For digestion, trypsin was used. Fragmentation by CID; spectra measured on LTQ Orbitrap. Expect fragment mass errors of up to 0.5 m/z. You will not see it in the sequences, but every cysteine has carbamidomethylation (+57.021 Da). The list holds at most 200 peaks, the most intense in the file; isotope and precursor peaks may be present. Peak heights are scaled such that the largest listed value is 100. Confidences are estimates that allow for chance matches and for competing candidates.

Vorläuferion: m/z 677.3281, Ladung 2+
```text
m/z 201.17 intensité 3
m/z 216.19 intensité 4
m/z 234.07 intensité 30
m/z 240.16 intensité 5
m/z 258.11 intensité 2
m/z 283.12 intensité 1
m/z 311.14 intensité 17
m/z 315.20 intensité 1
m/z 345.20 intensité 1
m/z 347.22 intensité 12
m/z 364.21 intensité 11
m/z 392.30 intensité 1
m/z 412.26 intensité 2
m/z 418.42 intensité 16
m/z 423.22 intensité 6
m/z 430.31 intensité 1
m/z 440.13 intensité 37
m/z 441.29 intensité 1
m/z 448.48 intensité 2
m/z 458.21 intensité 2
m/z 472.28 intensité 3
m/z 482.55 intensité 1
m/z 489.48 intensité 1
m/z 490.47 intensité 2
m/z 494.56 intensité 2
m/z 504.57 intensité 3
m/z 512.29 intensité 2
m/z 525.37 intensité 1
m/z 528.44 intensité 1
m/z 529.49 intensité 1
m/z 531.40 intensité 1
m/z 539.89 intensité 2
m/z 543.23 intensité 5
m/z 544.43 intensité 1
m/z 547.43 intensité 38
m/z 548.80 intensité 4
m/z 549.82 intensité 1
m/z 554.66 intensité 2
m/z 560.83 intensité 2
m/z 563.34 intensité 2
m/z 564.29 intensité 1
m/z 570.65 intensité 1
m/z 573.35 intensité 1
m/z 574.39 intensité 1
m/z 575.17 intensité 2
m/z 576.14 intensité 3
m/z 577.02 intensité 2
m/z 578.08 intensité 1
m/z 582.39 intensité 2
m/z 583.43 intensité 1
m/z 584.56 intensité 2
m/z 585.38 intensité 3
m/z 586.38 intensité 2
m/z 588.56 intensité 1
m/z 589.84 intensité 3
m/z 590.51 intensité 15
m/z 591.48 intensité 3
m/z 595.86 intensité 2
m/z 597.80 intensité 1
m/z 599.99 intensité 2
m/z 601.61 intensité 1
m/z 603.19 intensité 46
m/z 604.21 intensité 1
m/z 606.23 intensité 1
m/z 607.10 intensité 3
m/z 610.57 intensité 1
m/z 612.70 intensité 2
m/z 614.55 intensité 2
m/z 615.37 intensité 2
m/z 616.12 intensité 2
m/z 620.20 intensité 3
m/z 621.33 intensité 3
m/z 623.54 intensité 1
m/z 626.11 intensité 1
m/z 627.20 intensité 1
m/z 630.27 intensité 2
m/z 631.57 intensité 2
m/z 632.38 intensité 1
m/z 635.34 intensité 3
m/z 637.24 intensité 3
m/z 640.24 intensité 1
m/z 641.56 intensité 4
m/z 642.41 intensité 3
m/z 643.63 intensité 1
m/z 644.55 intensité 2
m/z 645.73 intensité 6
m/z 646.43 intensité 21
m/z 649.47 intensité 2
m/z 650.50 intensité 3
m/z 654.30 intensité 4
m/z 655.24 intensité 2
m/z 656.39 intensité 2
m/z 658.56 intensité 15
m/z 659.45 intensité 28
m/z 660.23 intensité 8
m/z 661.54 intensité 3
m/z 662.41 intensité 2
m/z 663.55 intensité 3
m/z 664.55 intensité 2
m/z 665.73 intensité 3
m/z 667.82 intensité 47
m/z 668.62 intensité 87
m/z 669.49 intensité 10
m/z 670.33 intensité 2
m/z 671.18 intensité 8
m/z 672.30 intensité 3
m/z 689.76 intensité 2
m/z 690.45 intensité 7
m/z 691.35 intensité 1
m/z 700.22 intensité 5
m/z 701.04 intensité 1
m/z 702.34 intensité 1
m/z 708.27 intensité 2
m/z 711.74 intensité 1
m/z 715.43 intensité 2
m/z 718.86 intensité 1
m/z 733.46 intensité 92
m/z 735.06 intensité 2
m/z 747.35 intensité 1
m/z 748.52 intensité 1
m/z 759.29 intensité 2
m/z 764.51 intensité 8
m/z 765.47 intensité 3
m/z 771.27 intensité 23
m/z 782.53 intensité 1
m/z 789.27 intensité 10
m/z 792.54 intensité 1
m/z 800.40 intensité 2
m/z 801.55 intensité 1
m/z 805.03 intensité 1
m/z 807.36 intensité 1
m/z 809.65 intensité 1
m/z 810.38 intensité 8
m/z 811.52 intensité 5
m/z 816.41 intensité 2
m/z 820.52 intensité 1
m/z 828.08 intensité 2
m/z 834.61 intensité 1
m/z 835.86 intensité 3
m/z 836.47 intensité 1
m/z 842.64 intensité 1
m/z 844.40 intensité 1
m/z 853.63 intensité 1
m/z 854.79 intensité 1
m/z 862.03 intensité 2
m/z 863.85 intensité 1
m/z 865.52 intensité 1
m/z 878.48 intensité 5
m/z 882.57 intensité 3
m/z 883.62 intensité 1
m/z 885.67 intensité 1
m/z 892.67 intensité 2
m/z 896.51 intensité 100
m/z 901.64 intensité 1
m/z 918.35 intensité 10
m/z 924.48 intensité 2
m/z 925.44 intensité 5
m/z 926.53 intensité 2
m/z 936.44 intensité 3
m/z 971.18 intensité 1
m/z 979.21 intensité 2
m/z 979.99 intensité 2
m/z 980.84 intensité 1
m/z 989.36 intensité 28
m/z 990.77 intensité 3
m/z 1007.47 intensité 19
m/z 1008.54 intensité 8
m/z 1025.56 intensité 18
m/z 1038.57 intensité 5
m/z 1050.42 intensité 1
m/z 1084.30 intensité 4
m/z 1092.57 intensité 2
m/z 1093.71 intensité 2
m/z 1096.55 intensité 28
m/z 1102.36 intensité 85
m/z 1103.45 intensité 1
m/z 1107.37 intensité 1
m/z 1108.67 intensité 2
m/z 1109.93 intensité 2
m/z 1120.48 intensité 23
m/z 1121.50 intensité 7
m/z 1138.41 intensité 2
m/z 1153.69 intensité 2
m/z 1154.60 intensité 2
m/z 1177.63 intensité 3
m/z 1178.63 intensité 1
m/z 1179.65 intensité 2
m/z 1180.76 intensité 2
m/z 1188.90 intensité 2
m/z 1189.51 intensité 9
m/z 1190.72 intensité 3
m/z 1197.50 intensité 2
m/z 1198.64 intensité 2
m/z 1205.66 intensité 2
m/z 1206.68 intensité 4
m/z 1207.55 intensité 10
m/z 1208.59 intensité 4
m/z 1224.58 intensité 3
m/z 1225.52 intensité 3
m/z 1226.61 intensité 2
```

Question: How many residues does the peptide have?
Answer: 12 residues long.

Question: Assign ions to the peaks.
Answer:
216.19 → y2-H2O
234.07 → y2
240.16 → b2-H2O
258.11 → b2
311.14 → b3-H2O
347.22 → y3
418.42 → y4
440.13 → b4-H2O
458.21 → b4
547.43 → y5
603.19 → b5-H2O
604.21 → b5-H2O 13C
621.33 → b5
646.43 → y6
668.62 → precursor-H2O^2+
708.27 → b6
715.43 → y7-H2O
733.46 → y7
878.48 → y8-H2O
896.51 → y8
918.35 → b8-H2O
936.44 → b8
989.36 → b9-H2O
1007.47 → b9
1025.56 → y9
1096.55 → y10
1120.48 → b10
1121.50 → b10 13C
1189.51 → b11-H2O
1206.68 → y11-H2O
1207.55 → b11
1208.59 → b11 13C
1224.58 → y11

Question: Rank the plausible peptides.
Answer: EQAEYSVEAISK
Est. probability: 0.99
Not ruled out: -